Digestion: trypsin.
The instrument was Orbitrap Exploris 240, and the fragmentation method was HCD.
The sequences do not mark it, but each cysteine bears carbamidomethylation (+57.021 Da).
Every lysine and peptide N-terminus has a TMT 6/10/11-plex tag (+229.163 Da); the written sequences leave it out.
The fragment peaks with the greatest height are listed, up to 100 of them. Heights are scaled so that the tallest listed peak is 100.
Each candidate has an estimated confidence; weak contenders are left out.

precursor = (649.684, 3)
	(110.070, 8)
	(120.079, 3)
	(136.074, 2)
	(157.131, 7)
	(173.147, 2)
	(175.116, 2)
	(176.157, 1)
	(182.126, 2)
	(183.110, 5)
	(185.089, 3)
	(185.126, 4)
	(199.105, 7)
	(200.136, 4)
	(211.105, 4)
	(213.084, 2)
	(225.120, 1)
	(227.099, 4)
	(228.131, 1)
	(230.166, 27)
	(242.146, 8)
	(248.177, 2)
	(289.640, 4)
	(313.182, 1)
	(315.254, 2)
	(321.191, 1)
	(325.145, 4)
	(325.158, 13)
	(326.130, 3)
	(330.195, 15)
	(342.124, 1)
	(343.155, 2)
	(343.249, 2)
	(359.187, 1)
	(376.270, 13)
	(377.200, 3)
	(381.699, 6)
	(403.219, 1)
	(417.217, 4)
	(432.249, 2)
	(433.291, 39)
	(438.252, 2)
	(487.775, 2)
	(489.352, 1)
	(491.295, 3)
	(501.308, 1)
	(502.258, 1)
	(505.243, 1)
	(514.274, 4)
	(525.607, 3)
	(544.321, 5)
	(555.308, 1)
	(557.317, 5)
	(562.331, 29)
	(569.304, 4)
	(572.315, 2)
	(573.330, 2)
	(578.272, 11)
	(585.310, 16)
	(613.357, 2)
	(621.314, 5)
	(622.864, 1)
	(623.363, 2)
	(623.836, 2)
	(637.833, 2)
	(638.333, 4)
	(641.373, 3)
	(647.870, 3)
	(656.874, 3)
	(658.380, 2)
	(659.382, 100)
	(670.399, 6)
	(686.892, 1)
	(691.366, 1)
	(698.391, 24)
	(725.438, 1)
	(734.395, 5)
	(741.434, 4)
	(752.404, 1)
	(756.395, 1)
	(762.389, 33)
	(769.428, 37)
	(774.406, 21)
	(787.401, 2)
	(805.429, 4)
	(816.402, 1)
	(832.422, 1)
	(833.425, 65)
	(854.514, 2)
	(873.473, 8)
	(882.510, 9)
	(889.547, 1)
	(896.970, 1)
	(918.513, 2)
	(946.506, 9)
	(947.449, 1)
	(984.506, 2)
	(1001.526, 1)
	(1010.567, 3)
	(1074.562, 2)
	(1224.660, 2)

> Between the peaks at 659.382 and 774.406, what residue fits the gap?
Spacing 115.024 -> aspartate (D), residue mass 115.027.

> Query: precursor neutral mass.
1946.030 Da [(m/z − 1.00728) × 3].

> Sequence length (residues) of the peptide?
Peptide length = 14 residues.

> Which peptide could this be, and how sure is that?
  M[+15.9949]SNALAIQVDPEGK (confidence 0.99)

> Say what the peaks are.
376.270 → y(1)
433.291 → y(2)
562.331 → y(3)
659.382 → y(4)
330.195 → y(4)^2
774.406 → y(5)
873.473 → y(6)
1001.526 → y(7)
377.200 → b(1)
578.272 → b(3)
762.389 → b(5)
833.425 → b(6)
946.506 → b(7)
1074.562 → b(8)
544.321 → y(3)-H2O
641.373 → y(4)-H2O
321.191 → y(4)-H2O^2
756.395 → y(5)-H2O
984.506 → y(7)-NH3
514.274 → b(3)-CH4SO
585.310 → b(4)-CH4SO
698.391 → b(5)-CH4SO
769.428 → b(6)-CH4SO
816.402 → b(6)-NH3
882.510 → b(7)-CH4SO
1010.567 → b(8)-CH4SO
1224.660 → b(10)-CH4SO
734.395 → a(5)
805.429 → a(6)
918.513 → a(7)
157.131 → internal AL-CO
185.089 → internal DP-CO
185.126 → internal AL
199.105 → internal PE-CO
200.136 → internal QV-CO
213.084 → internal DP
227.099 → internal PE
228.131 → internal QV
242.146 → internal IQ
313.182 → internal AIQ
342.124 → internal DPE
343.155 → internal QVD
230.166 → intact tag